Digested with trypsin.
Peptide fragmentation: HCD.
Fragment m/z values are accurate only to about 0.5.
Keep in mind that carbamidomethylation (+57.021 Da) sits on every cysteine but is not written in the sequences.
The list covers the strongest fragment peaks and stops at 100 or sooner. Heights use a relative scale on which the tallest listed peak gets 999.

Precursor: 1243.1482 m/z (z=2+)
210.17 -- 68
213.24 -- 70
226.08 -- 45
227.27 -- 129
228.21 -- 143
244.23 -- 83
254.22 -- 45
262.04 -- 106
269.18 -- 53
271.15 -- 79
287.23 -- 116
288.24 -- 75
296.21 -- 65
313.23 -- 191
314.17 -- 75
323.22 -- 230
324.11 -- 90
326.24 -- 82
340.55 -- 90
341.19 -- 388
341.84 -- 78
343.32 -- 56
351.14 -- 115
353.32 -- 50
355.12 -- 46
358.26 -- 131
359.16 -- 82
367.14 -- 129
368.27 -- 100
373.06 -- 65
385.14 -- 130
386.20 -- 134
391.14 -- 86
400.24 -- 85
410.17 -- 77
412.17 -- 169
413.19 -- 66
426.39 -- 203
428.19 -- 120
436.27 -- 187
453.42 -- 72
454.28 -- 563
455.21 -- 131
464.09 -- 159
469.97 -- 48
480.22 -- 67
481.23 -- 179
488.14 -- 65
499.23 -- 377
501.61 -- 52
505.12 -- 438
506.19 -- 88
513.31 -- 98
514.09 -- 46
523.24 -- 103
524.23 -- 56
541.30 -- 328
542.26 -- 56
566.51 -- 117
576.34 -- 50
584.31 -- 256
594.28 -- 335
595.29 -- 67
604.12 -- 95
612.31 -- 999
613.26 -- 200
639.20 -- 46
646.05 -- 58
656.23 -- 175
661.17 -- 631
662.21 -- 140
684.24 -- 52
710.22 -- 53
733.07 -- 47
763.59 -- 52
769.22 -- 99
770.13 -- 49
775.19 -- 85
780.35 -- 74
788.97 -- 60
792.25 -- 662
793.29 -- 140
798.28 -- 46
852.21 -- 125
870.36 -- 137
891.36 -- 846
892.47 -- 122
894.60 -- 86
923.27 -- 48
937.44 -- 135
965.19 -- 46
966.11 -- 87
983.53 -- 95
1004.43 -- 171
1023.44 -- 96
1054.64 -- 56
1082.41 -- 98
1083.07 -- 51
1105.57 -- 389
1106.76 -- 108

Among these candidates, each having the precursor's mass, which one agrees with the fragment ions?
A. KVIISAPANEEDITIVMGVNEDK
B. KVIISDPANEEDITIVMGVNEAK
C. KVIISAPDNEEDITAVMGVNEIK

(A)

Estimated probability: 99%
What each peak is: b6 at 612.31 | y8 at 891.36 | y7 at 792.25 | y6 at 661.17 | b4 at 454.28 | y4 at 505.12 | y10 at 1105.57 | b3 at 341.19 | b6-H2O at 594.28 | b5 at 541.30 | a6 at 584.31 | b3-H2O at 323.22 | b6 13C at 613.26 | a3 at 313.23 | b4-H2O at 436.27 | y9 at 1004.43 | b2 at 228.21 | y6 13C at 662.21 | y7 13C at 793.29 | y17²⁺ at 937.44 | b4 13C at 455.21 | y8 13C at 892.47 | y10 13C at 1106.76 | y2 at 262.04 | b5-H2O at 523.24 | a5 at 513.31 | b10 at 1023.44 | y5 at 604.12 | y4 13C at 506.19 | b9 at 894.60 | y3 at 391.14 | b8 at 780.35 | b2-H2O at 210.17 | y3-H2O at 373.06 | y4-NH3 at 488.14 | b5 13C at 542.26